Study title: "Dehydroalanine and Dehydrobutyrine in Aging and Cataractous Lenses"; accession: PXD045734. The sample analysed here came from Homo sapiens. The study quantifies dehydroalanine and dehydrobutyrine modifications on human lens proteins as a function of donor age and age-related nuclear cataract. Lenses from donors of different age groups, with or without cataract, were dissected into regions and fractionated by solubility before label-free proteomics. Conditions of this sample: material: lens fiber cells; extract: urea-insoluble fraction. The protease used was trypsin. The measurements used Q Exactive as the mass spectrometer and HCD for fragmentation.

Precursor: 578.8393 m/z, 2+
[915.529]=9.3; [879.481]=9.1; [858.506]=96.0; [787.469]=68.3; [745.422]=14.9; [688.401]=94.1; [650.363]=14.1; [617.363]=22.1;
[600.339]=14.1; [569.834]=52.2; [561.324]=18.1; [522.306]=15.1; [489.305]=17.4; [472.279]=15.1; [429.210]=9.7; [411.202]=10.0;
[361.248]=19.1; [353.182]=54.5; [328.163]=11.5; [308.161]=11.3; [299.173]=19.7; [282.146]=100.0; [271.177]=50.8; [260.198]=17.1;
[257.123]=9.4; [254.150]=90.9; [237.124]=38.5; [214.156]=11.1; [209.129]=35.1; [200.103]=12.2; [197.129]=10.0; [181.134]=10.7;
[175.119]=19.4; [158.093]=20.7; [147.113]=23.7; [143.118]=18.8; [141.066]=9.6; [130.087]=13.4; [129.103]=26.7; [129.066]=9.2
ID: [Carbamidomethyl]-QLAVAQQTLK
Certainty: very low
Annotation: b2-NH3 = 282.146, y8 = 858.506, y6 = 688.401, y7 = 787.469, b3-NH3 = 353.182, precursor-H2O^2 = 569.834, a2 = 271.177, y1-H2O = 129.103, y1 = 147.113, y5 = 617.363, a1 = 158.093, b2 = 299.173, y3 = 361.248, y4 = 489.305, y2 = 260.198, y4-NH3 = 472.279, b5-H2O = 522.306, b6-H2O = 650.363, y5-NH3 = 600.339, y1-NH3 = 130.087, internal AQ = 200.103, internal AQQ = 328.163, internal AQQT = 429.210